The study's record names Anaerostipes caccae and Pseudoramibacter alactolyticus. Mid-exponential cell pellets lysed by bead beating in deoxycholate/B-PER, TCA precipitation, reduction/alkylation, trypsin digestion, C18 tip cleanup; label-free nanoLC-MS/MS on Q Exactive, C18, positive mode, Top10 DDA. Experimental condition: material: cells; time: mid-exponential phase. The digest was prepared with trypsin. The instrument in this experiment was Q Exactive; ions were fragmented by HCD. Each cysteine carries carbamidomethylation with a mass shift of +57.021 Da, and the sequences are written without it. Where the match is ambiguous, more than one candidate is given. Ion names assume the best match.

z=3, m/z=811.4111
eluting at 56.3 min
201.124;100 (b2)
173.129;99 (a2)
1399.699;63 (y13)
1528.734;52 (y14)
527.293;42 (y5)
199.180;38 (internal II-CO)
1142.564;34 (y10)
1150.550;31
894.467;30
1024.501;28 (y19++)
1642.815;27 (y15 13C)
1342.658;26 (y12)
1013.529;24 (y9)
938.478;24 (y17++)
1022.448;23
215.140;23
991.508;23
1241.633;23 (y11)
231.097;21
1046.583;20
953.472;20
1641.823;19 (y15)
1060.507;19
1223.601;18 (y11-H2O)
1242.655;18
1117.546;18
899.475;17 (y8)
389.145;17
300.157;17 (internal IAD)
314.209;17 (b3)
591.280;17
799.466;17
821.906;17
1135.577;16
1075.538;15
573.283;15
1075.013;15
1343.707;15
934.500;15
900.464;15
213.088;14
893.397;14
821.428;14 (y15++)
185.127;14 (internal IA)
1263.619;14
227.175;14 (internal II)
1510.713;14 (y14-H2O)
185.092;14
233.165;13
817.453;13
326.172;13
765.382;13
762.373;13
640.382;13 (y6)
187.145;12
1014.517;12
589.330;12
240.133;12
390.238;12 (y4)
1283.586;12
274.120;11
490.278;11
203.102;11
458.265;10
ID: SIIADGSFIEGTVENCVIHSGVK
Assignment confidence: 99%
Error: +2.5 ppm
Matched intensity: 54%
Cleavages seen: 15 of 22
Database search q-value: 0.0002
Protein: Glucose-1-phosphate adenylyltransferase (glgC, B0M9W0)
Position in protein: 297-319
Order taken from the database: S1-I2, D5-G6, S7-F8, C16-V17, S20-K23